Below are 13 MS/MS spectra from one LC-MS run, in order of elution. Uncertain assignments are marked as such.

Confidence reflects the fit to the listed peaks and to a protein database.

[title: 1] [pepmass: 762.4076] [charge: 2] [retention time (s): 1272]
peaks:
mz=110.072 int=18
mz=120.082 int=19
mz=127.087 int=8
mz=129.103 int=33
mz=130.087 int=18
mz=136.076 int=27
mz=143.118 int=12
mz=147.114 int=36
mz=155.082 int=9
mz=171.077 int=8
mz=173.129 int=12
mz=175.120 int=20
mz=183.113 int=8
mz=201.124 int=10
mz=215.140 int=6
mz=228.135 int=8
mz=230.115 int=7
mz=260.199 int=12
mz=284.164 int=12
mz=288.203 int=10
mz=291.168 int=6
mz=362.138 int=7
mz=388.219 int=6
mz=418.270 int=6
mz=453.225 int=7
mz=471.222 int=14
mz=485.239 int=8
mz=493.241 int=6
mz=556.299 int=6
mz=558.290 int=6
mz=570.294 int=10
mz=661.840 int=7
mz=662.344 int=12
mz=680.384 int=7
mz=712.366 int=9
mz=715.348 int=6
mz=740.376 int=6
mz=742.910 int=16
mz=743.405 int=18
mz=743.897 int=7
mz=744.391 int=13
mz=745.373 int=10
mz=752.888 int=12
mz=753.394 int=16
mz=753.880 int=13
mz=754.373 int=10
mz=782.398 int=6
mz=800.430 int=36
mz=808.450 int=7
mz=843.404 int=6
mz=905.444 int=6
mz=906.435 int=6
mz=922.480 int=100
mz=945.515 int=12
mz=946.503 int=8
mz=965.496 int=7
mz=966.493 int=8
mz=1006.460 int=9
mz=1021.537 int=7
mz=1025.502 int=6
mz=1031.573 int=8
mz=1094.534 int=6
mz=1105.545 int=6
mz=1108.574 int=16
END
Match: VTTFEHQYVSAIK isolated at M+1
Match confidence: 0.90
Elemental formula: C70H107N17O21
Share of listed intensity explained: 40%
Precursor neutral mass: 1522.801 Da (M+1 peak)
Residues whose order the peaks leave open: T3-E5, S10-A11
Annotated peaks:
mz,ion
147.114,y1
260.199,y2
418.270,y4
680.384,y6
808.450,y7
945.515,y8
661.840,y11++
712.366,y12++
201.124,b2
715.348,b6
843.404,b7
1006.460,b8
1105.545,b9
129.103,y1-H2O
130.087,y1-NH3
183.113,b2-H2O
284.164,b3-H2O
173.129,a2
752.888,p-H2O++
753.394,p-NH3++
110.072,H immonium
120.082,F immonium
136.076,Y immonium
662.344,y11++ isotope

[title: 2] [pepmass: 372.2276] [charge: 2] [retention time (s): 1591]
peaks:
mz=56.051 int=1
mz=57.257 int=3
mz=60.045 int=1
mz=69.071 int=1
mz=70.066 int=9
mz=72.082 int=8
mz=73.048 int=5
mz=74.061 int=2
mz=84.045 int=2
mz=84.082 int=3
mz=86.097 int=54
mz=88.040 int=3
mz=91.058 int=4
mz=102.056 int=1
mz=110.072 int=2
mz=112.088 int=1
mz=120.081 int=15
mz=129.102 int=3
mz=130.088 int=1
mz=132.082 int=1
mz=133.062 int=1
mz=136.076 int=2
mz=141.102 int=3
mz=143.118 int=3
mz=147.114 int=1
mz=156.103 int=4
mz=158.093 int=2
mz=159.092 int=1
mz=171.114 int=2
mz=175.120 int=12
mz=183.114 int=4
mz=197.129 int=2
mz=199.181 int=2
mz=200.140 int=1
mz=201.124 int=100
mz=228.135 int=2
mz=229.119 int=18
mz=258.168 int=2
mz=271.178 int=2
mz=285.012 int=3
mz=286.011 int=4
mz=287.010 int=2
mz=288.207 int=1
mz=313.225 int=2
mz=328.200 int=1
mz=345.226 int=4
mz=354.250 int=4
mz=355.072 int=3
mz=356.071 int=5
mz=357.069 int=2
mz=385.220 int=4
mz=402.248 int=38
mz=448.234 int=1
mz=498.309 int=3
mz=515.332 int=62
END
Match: DILGGIR
Match confidence: 0.70
Alternatives: DILGGLR (0.10)
Leucine and isoleucine cannot be told apart here.
Precursor neutral mass: 742.441 Da
Annotated peaks under the best match:
mz,ion
175.120,y1
288.207,y2
345.226,y3
402.248,y4
515.332,y5
258.168,y5++
229.119,b2
158.093,y1-NH3
271.178,y2-NH3
328.200,y3-NH3
385.220,y4-NH3
498.309,y5-NH3
88.040,a1
201.124,a2
143.118,internal LG-CO
171.114,internal LG
228.135,internal LGG
86.097,L/I immonium
112.088,R-NH3 immonium

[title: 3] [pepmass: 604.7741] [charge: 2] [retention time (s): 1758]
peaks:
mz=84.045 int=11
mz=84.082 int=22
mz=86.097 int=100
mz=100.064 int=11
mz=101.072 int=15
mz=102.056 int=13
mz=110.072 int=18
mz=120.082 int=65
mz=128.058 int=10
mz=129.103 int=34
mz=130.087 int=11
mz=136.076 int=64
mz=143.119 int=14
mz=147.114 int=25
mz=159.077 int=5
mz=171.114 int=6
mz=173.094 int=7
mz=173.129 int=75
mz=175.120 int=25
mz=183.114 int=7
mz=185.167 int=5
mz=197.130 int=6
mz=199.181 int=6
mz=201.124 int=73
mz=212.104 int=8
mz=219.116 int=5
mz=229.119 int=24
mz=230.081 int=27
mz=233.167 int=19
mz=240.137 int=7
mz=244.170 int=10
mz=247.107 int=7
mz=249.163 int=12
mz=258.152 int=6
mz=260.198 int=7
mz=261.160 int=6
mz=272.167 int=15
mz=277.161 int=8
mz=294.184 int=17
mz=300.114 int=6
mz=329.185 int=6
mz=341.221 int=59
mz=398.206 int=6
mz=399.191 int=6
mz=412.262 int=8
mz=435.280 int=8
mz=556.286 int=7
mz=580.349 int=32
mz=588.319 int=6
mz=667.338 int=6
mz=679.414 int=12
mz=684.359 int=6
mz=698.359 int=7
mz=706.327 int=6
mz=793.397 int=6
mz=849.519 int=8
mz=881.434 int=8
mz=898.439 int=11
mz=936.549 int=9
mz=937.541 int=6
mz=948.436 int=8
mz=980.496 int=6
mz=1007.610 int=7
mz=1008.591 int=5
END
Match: none found
Precursor neutral mass: 1207.534 Da

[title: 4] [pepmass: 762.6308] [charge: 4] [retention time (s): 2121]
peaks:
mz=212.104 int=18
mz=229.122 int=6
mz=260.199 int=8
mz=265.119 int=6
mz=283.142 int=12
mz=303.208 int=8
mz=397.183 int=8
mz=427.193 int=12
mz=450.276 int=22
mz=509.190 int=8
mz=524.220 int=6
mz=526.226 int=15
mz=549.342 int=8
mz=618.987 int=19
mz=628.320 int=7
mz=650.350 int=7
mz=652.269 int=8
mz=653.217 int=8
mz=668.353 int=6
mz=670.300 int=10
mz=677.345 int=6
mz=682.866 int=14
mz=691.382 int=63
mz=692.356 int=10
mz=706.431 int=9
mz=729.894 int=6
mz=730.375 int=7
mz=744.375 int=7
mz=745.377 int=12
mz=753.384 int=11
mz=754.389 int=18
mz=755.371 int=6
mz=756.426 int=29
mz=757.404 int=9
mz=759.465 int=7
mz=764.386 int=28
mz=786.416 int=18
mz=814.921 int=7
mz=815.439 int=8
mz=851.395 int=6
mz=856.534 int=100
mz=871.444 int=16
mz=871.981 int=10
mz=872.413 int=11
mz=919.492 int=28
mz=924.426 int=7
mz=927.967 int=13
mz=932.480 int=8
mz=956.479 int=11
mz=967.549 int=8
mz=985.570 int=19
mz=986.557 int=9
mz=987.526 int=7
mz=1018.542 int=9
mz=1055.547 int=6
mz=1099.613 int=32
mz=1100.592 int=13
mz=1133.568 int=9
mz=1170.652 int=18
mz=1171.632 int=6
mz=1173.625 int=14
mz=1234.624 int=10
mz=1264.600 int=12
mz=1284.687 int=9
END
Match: none found
Precursor neutral mass: 3046.494 Da

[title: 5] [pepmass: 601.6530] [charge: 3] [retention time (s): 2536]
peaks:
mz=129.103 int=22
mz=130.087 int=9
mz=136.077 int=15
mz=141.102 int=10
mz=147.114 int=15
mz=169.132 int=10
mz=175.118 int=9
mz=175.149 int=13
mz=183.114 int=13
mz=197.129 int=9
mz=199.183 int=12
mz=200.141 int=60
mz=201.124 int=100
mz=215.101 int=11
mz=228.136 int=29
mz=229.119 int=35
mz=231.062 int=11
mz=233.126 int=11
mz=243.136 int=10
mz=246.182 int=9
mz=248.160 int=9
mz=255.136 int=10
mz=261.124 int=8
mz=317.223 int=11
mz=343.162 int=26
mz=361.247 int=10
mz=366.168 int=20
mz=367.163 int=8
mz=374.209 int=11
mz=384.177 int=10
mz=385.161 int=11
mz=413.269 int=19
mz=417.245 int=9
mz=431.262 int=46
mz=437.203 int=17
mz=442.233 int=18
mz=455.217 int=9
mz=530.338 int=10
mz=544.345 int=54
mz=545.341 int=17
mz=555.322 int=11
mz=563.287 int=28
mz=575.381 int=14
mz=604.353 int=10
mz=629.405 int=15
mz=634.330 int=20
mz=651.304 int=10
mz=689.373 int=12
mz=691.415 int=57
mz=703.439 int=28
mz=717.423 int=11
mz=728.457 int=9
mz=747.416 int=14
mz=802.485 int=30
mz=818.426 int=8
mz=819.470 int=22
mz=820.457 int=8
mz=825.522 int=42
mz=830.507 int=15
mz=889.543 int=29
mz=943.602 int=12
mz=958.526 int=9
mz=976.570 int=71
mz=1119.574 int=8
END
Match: unidentified
Precursor neutral mass: 1801.937 Da

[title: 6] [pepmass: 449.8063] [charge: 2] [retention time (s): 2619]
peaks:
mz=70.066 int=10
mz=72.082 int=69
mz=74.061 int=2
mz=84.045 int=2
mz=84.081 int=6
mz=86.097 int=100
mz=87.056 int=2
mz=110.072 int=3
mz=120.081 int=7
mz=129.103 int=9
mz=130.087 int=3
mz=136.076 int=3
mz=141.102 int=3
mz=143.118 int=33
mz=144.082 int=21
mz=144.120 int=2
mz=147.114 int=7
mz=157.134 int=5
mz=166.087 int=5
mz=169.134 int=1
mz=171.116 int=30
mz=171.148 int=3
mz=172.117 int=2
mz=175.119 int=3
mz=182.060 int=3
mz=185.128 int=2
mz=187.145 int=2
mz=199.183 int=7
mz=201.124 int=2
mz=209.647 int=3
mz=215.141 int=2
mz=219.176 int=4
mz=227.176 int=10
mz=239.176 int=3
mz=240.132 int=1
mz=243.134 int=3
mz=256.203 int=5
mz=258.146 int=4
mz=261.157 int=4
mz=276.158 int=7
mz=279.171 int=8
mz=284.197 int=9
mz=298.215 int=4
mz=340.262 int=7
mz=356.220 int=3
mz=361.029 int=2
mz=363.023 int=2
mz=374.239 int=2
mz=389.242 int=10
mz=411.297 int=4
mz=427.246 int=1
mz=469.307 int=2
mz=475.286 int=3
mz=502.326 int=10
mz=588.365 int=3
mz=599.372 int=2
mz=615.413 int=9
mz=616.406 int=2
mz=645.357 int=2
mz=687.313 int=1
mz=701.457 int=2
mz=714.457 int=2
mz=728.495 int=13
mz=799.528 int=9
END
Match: VALLLLEK
Match confidence: 0.98
Elemental formula: C43H79N9O11
Mass error: +9.1 ppm
Share of listed intensity explained: 77%
Precursor neutral mass: 897.598 Da
Residues whose order the peaks leave open: none
Annotated peaks:
mz,ion
147.114,y1
276.158,y2
389.242,y3
502.326,y4
615.413,y5
728.495,y6
799.528,y7
171.116,b2
284.197,b3
129.103,y1-H2O
130.087,y1-NH3
258.146,y2-H2O
143.118,a2
256.203,a3
157.134,internal AL-CO
185.128,internal AL
199.183,internal LL-CO
215.141,internal LE-CO
227.176,internal LL
243.134,internal LE
298.215,internal ALL
340.262,internal LLL
356.220,internal LLE
411.297,internal ALLL
469.307,internal LLLE
72.082,V immonium
84.045,E-H2O immonium
84.081,K-NH3 immonium
86.097,L/I immonium
144.120,a2 isotope
172.117,b2 isotope

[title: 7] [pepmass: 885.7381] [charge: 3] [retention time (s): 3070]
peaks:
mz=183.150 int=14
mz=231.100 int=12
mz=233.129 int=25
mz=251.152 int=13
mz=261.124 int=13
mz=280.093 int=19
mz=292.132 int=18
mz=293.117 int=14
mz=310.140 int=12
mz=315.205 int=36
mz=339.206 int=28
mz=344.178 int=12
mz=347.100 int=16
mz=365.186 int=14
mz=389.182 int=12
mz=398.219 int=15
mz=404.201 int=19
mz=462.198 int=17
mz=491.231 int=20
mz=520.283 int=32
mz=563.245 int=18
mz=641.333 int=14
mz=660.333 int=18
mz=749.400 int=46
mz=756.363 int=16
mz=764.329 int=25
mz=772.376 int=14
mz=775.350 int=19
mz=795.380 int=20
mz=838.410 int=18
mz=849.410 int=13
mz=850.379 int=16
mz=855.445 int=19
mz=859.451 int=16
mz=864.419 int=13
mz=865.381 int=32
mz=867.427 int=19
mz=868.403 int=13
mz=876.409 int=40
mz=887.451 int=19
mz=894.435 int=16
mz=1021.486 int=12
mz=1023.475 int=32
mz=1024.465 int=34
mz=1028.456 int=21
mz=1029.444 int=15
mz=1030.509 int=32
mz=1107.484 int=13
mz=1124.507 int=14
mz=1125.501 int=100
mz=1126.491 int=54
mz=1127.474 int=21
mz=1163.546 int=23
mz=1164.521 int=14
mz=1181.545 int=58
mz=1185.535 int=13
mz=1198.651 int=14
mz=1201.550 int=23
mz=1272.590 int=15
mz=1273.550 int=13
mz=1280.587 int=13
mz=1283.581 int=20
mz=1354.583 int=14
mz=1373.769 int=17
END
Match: no confident match
Precursor neutral mass: 2654.192 Da

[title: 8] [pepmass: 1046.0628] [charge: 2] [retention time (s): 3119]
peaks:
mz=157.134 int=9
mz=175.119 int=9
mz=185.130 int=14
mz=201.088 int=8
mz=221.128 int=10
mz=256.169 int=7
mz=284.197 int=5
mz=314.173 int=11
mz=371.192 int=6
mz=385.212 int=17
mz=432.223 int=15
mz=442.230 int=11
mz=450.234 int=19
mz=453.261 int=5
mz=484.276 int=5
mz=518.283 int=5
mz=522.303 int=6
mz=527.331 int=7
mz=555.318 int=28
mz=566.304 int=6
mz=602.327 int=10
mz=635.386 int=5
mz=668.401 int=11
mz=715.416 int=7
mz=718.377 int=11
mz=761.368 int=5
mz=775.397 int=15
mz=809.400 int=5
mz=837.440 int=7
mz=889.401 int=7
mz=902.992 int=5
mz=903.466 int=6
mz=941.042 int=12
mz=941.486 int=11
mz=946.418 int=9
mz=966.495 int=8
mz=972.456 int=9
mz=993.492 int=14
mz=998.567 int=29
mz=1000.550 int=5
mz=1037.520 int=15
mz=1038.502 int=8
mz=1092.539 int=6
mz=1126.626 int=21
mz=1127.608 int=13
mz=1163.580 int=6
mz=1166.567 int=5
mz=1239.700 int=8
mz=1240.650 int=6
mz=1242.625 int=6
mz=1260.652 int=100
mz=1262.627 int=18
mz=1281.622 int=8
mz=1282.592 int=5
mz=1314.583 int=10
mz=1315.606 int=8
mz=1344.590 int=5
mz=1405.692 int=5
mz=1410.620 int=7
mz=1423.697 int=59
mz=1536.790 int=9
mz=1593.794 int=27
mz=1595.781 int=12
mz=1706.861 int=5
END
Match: no confident match
Precursor neutral mass: 2090.111 Da

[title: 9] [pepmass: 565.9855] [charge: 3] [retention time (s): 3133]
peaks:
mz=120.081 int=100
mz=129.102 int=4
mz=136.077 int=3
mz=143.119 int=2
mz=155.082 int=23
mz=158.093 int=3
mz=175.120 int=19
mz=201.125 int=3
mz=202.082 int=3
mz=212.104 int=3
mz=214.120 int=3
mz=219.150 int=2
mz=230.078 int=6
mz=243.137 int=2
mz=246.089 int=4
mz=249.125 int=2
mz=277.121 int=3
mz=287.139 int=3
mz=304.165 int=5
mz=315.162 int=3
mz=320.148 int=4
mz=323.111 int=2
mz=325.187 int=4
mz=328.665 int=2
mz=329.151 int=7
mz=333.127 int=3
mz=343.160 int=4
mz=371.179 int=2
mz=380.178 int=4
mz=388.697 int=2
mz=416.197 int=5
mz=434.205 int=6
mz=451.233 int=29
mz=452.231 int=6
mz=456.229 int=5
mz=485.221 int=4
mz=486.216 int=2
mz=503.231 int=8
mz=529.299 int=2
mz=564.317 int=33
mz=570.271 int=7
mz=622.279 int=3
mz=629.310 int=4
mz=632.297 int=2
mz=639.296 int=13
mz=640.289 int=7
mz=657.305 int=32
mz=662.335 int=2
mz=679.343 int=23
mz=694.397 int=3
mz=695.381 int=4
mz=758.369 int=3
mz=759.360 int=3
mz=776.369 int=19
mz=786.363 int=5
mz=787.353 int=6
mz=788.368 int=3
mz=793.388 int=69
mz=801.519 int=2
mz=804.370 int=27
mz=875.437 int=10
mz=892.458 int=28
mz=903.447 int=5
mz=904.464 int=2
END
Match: not identified
Precursor neutral mass: 1694.935 Da

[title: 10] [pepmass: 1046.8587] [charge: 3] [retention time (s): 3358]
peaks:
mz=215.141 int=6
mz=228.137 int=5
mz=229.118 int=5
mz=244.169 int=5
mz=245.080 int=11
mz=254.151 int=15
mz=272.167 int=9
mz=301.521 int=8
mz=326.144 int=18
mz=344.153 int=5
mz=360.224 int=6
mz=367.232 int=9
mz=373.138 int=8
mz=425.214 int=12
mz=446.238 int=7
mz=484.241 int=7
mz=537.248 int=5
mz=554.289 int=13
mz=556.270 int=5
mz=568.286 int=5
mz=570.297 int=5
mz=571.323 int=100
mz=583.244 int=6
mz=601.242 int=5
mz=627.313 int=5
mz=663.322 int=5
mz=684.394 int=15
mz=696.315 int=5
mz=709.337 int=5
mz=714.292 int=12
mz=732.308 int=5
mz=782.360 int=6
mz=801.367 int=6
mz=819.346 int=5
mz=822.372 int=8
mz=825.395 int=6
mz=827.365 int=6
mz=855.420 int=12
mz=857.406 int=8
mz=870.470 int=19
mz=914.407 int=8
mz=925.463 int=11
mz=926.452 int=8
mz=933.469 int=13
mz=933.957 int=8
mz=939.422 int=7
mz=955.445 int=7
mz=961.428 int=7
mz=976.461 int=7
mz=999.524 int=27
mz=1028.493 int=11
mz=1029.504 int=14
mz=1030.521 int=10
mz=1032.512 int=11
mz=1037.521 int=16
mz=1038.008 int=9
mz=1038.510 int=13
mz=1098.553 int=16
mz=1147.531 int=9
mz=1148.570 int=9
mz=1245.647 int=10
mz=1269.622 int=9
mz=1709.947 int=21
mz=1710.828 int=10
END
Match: not identified
Precursor neutral mass: 3137.554 Da

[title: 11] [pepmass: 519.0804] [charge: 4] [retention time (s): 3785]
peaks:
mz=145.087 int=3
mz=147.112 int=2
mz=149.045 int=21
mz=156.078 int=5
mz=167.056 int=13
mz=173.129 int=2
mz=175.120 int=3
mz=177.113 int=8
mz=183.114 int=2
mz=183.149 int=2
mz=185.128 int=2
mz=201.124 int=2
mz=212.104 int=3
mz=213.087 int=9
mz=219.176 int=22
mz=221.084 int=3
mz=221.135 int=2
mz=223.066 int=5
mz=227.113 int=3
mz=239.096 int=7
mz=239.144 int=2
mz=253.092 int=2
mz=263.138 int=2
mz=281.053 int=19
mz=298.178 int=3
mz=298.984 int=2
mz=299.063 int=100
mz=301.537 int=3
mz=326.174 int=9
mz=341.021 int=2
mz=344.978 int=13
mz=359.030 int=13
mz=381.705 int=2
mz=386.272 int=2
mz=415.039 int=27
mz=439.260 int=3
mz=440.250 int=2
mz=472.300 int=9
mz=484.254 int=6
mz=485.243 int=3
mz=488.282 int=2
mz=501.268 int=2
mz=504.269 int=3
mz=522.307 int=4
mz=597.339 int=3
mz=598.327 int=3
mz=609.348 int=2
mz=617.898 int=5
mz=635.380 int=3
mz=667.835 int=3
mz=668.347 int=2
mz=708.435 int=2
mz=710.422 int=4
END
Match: no reliable match
Precursor neutral mass: 2072.292 Da

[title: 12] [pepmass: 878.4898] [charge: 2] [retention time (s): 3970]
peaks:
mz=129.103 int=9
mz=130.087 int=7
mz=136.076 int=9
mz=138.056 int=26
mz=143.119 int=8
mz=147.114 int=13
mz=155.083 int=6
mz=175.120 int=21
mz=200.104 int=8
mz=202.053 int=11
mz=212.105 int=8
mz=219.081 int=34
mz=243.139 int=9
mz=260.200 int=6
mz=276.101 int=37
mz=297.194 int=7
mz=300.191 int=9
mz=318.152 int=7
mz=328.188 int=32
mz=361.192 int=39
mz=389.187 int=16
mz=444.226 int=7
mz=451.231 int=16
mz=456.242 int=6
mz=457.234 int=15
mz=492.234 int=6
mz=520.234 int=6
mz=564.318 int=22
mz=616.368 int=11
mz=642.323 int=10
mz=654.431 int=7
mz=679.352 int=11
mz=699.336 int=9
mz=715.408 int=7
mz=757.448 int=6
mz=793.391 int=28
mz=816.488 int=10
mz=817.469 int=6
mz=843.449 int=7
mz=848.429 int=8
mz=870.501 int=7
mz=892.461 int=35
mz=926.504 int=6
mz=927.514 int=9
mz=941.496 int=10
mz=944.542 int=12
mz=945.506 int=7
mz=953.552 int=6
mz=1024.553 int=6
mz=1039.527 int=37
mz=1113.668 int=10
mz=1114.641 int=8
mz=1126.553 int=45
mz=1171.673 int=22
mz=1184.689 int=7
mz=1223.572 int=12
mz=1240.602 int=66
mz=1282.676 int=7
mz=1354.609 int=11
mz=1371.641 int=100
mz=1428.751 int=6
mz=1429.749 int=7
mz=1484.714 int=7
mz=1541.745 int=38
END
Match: unidentified
Precursor neutral mass: 1754.965 Da

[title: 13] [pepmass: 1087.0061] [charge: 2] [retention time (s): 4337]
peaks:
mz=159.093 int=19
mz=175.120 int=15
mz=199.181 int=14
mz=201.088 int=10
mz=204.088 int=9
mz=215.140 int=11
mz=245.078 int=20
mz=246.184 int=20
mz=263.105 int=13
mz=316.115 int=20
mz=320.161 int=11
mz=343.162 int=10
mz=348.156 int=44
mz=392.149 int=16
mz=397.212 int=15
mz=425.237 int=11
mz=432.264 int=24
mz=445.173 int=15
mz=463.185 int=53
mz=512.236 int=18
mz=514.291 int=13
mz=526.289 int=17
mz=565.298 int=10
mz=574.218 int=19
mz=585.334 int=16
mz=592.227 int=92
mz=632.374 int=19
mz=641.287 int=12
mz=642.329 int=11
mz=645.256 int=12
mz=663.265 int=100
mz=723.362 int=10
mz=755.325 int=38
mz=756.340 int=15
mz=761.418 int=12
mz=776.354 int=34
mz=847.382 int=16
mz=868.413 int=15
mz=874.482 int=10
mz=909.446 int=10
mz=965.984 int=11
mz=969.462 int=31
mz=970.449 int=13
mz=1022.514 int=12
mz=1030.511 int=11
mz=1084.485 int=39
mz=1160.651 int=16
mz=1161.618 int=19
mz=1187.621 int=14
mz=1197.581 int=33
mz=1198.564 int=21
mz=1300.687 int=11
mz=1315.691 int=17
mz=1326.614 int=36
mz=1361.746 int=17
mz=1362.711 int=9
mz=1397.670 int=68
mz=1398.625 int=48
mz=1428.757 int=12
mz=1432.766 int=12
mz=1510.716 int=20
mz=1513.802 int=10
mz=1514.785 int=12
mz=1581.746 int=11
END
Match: not identified
Precursor neutral mass: 2171.998 Da

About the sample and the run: Organism of origin: Homo sapiens. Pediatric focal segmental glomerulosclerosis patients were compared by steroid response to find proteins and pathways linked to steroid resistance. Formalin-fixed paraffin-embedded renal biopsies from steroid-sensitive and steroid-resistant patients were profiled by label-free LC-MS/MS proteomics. Conditions of this sample: material: kidney biopsy, formalin-fixed paraffin-embedded; clinical group: focal segmental glomerulosclerosis (children). The protease used was trypsin. MS2 spectra: HCD, acquired on Q Exactive HF.